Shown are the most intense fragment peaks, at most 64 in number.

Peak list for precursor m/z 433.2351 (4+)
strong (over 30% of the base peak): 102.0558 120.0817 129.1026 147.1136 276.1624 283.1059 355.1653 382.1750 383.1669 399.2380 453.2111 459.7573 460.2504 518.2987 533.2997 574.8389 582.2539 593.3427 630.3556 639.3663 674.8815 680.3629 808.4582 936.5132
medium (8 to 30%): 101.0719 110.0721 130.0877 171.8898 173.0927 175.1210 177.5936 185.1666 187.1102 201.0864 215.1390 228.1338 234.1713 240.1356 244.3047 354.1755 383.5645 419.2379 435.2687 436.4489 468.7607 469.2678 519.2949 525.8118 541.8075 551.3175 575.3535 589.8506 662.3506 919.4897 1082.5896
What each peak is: y1+ +K at 147.1136, y4+ +FKE at 551.3175, y4++ at 276.1624, y5+ +E at 680.3629, y6+ +K at 808.4582, y7+ +Q at 936.5132, y7++ at 468.7607, y8++ +V at 518.2987, y9++ +I at 574.8389, y9+++ at 383.5645, y10++ +E[Dehydrated] at 630.3556, b6+ at 582.2539, y1-H2O+ at 129.1026, y1-NH3+ at 130.0877, y4-H2O+ at 533.2997, y5-H2O+ at 662.3506, y7-NH3+ at 919.4897, y7-H2O++ at 459.7573, y7-NH3++ at 460.2504, b3-H2O+ at 283.1059, b4-H2O+ at 382.1750, b5-H2O+ at 453.2111, a1+ at 101.0719, internal-VQ at 228.1338, imm(E) at 102.0558, imm(F) at 120.0817
Possible sequences:
1. QGDVAE[Dehydrated]IVQKEFKEK [0.50]
2. QGD[Dehydrated]VAEIVQKEFKEK [0.40]
Localization is not certain.
Protein: NADH:ubiquinone reductase (H+-translocating) (DEACI_0615, A0A8S0WF70)
Residues: 129-143
Protein's organism: Acididesulfobacillus acetoxydans

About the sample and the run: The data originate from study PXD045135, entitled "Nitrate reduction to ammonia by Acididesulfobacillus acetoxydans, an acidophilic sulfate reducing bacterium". Organism: Acididesulfobacillus acetoxydans. Experimental condition: strain: DSM 29876; material: cells; medium: anoxic basal medium with glycerol and yeast extract; time: mid-exponential phase; treatment: sulfate as electron acceptor (20 mM sulfate). Proteins were digested with trypsin. Which instrument and fragmentation? Orbitrap Exploris 480 and HCD.